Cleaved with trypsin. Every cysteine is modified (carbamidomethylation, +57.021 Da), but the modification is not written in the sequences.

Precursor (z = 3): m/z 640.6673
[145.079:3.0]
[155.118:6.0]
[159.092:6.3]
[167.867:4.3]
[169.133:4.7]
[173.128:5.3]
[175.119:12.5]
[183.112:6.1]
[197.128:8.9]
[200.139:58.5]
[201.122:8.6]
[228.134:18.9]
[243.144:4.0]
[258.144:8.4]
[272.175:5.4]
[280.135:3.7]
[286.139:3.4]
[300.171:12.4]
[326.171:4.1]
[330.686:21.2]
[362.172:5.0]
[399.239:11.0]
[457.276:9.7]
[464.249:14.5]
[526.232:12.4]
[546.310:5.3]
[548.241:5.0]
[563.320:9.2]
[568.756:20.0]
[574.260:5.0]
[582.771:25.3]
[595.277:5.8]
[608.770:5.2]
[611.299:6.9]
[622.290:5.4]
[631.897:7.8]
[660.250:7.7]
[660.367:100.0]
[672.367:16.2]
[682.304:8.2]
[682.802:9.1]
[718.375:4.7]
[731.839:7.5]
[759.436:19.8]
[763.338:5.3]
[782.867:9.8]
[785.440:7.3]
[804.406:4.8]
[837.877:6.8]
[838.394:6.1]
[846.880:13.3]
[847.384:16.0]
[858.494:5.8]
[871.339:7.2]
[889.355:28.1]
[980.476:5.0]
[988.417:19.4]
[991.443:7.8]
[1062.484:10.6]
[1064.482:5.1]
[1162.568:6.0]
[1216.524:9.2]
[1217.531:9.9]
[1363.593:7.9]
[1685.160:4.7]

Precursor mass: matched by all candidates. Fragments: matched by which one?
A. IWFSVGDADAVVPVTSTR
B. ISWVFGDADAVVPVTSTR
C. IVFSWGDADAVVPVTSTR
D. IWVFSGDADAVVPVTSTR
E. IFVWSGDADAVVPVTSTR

It is D, IWVFSGDADAVVPVTSTR.

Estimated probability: 99%
Fragment matches:
* 175.12 = y1+
* 464.25 = y4+
* 563.32 = y5+
* 660.37 = y6+
* 330.69 = y6++
* 759.44 = y7+
* 858.49 = y8+
* 300.17 = b2+
* 399.24 = b3+
* 546.31 = b4+
* 991.44 = b9+
* 1062.48 = b10+
* 272.18 = a2+
* 286.14 = int DAV
* 159.09 = immonium W